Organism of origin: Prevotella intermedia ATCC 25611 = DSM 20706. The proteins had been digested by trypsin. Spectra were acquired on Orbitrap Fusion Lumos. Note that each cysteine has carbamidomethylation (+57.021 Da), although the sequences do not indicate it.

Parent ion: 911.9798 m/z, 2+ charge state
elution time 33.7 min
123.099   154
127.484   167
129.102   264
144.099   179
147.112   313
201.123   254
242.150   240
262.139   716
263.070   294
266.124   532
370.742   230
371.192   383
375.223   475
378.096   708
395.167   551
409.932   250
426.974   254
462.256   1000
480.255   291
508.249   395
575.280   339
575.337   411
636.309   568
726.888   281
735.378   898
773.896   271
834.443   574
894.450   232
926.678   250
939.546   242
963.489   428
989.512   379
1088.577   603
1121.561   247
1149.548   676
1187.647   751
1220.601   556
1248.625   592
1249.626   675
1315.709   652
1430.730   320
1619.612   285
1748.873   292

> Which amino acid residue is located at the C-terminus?
K, lysine.

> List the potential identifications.
IQEHQVVEGEVISIDK
Confidence: 99%

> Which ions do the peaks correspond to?
462.256: y4, 735.378: b6, 1187.647: y11, 262.139: y2, 1149.548: b10, 1249.626: b11 isotope, 1315.709: y12, 1088.577: y10, 1248.625: b11, 834.443: b7, 636.309: b5, 395.167: int(QEH), 266.124: int(HQ), 375.223: y3, 963.489: b8, 575.337: y5, 508.249: b4, 371.192: b3, 989.512: y9, 575.280: b10++, 1430.730: b13-H2O, 147.112: y1, 480.255: a4, 726.888: y13++, 129.102: y1-H2O, 201.123: int(IS), 1121.561: a10, 242.150: b2

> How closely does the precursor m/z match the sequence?
The computed m/z is 911.9809; the error is therefore -1.2 ppm.

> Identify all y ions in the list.
y1, y2, y3, y4, y5, y9, y10, y11, y12 and y13.